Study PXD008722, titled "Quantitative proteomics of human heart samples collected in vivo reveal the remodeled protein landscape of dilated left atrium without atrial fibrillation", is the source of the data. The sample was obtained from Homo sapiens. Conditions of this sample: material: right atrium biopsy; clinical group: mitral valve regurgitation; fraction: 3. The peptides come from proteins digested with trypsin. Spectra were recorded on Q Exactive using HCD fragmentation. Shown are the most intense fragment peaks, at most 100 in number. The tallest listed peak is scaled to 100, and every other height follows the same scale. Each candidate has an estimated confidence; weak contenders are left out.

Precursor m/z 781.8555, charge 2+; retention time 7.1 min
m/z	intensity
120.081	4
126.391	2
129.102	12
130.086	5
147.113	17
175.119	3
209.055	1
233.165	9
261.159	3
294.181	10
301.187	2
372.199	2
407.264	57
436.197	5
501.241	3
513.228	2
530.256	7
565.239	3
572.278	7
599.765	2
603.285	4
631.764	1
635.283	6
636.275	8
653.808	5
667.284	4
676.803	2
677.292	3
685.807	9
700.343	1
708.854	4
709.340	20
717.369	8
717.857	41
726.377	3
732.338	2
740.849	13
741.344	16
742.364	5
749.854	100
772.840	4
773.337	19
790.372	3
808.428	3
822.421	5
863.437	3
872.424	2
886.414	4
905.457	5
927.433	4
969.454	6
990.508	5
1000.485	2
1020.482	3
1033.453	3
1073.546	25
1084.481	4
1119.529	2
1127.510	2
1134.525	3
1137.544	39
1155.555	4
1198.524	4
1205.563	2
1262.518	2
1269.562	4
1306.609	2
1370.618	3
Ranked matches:
#1 KTANDM[+15.9949]IHAENM[+15.9949]R, 0.90
Elemental formula: C61H103N21O23S2 | Theoretical neutral mass: 1561.6977 Da | Precursor error: -0.8 ppm | Bond coverage: 9 of 12 | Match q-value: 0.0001 | Protein match: Moesin (MSN, P26038) | Organism: Homo sapiens | Neutral mass: 1561.696 Da | Stretches of unproven order: K1-T2, N4-D5, N11-M12
Peak identities:
y1: 175.119
b3: 301.187
y3-CH4SO: 372.199
y3: 436.197
y4-CH4SO: 501.241
b5-NH3: 513.228
b5: 530.256
y4: 565.239
y5-CH4SO: 572.278
y10-CH4SO 2+: 599.765
y10 2+: 631.764
y11-CH4SO 2+: 635.283
y5: 636.275
y11 2+: 667.284
b6: 677.292
y6-CH4SO: 709.340
b7-CH4SO: 726.377
precursor-CH4SO 2+: 749.854
y6: 773.337
b7: 790.372
y7-CH4SO: 822.421
b8-CH4SO: 863.437
y7: 886.414
b8: 927.433
y8-CH4SO: 969.454
y8: 1033.453
y9-CH4SO: 1084.481
b10: 1127.510
y10-CH4SO: 1198.524
y10: 1262.518
y11-CH4SO: 1269.562
y12-CH4SO: 1370.618